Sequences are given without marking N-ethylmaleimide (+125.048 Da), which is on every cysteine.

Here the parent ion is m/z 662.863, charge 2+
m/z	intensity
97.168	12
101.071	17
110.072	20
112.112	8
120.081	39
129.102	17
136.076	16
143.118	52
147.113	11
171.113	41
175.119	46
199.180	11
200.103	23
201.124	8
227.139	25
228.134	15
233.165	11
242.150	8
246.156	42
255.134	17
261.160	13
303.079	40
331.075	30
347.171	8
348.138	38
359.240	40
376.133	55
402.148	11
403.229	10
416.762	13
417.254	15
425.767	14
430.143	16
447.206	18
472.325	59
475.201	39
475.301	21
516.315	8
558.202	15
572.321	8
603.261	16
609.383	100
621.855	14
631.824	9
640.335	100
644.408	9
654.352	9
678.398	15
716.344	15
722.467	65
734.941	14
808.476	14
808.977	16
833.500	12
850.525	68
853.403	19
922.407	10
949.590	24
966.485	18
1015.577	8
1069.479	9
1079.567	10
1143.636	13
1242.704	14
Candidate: CFVQLHLIAR, almost certain, 99%
Modifications: only the fixed ones
Chemical formula: C61H97N17O14S
Monoisotopic mass: 1323.7122 Da
Explained intensity: 55%
Measured neutral mass: 1323.711 Da
Order not shown by the fragments: C1-F2
Labelled peaks:
ion	m/z
y5	609.383
y7	850.525
y6	722.467
y4	472.325
b2	376.133
y1	175.119
y2	246.156
y3	359.240
b3	475.201
imm. F	120.081
a2	348.138
y8	949.590
y8(2+)	475.301
imm. H	110.072
b6	853.403
a3	447.206
b7	966.485
imm. Q	101.071
b4	603.261
internal-VQ	228.134
y7-NH3(2+)	417.254
b5	716.344
y7(2+)	425.767
y7-NH3	833.500
b8	1079.567
precursor-NH3(2+)	654.352
Likely interfering peptide: AVAQFLLVQEELKLANAK, charge 3, m/z 662.39; its peaks: y1 147.113, b2 171.113, b3 242.150, y4 403.229, y5 516.315, y6 644.408, y9 1015.577, y10 1143.636, y11 1242.704

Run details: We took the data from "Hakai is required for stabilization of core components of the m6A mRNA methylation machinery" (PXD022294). The sample derives from Drosophila melanogaster. Recorded for this sample: strain: S2R+; material: cells; genotype: control knockdown (lacZ dsRNA). Proteolytic enzyme: trypsin. Tandem mass spectra were obtained on Q Exactive Plus by means of HCD fragmentation.